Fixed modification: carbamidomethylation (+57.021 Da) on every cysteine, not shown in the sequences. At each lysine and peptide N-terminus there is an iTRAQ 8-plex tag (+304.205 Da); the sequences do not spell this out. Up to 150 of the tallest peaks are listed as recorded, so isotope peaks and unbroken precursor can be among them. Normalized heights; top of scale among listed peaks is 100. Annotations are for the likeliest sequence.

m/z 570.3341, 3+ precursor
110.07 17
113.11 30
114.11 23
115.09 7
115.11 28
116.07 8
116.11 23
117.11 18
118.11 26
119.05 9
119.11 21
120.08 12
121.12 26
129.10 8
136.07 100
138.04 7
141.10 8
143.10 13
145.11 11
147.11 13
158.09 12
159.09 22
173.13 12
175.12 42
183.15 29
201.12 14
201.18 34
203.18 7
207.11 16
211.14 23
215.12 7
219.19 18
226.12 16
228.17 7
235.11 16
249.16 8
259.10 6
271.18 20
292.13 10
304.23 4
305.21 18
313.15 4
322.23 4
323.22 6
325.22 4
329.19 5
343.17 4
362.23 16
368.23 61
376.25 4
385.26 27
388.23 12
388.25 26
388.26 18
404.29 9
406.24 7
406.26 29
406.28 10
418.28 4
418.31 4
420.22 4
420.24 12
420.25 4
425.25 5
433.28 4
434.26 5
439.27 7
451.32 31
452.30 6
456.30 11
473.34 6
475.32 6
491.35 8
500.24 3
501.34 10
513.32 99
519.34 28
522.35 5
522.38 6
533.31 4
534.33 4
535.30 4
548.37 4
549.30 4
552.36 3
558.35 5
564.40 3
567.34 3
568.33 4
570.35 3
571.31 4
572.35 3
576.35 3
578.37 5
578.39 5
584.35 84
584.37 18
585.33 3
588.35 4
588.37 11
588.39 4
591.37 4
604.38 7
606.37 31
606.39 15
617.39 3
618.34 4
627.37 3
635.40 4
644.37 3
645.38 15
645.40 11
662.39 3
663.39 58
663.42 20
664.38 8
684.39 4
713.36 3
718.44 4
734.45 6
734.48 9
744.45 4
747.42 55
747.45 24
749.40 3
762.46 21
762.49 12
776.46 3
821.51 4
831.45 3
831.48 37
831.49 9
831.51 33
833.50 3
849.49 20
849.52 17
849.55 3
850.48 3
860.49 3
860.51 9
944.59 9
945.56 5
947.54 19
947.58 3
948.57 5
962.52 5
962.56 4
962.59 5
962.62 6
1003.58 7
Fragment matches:
- y1 +R, 175.12
- y3 +PL, 385.26
- y4 +A, 456.30
- y5 +G, 513.32
- y6 +A, 584.35
- y7 +Y, 747.42
- y8 +L, 860.51
- y9 +S, 947.54
- b1 +T, 406.26
- b2 +L, 519.34
- b3 +S, 606.37
- b4 +G, 663.39
- b5 +V, 762.46
- b6 +S, 849.49
- b7 +L, 962.59
- y1-17, 158.09
- y2-17, 271.18
- y3-17, 368.23
- y4-17, 439.27
- b2-18, 501.34
- b3-18, 588.37
- b4-18, 645.38
- b5-18, 744.45
- b6-18, 831.49
- a2, 491.35
- a3, 578.39
- a4, 635.40
- int PL-28, 183.15
- int YA-28, 207.11
- int PL, 211.14
- int GAP, 226.12
- int YA, 235.11
- int YAG, 292.13
- immonium Y, 136.07
- tag reporter, 113.11
- tag reporter, 114.11
- tag reporter, 115.11
- tag reporter, 116.11
- tag reporter, 117.11
- tag reporter, 118.11
- tag reporter, 119.11
- tag reporter, 121.12
Match: TLSGVSLYAGAPLR (confidence 99%)
PTMs: only the fixed ones; Precursor mass error: -1.3 ppm; Matched intensity: 56%; Backbone bonds with an ion: 12 of 13; Observed mass: 1707.980 Da

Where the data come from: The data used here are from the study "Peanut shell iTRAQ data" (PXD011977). The sample was prepared from Arachis hypogaea. Sample conditions: run type: fraction series; material: shell; extract: high-pH reversed-phase peptide fraction; itraq channels: mixed treatment conditions. For digestion, trypsin was used. The instrument used was TripleTOF 5600.